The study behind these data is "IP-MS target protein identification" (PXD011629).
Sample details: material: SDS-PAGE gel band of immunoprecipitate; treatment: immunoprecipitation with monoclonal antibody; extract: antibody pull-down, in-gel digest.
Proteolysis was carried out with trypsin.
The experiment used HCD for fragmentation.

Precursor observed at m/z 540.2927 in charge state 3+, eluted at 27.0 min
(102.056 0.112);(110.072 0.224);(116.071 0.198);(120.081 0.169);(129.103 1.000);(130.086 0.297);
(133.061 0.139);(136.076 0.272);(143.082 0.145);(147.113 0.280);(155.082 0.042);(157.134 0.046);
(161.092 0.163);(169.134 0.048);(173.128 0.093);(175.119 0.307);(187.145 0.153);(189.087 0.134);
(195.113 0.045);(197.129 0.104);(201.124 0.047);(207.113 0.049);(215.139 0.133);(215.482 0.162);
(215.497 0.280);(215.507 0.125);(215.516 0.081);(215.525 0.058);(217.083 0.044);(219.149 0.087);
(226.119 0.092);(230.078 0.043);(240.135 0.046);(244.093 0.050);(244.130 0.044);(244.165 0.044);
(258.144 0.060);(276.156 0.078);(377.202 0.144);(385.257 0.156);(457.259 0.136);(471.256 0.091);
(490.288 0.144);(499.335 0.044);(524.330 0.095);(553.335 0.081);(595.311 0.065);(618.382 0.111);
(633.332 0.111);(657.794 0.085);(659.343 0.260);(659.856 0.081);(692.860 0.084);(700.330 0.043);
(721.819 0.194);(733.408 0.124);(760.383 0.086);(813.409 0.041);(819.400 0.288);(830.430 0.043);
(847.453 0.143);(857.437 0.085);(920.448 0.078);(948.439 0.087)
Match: STIKDNINDKLTEK
Match confidence: 99%
Elemental formula: C68H119N19O26; Monoisotopic mass: 1617.8574 Da; Explained intensity: 39%; Protein: UV radiation resistance-associated gene protein (UVRAG, Q9P2Y5); Location: 393-406; Species: Homo sapiens
Peak assignments: 102.056 imm. E, 129.103 y1-H2O, 130.086 y1-NH3, 147.113 y1, 161.092 a2, 189.087 b2, 258.144 y2-H2O, 276.156 y2, 377.202 y3, 471.256 int. IKDN, 490.288 y4, 595.311 y10++, 618.382 y5, 659.343 b6, 733.408 y6, 830.430 y7-NH3, 847.453 y7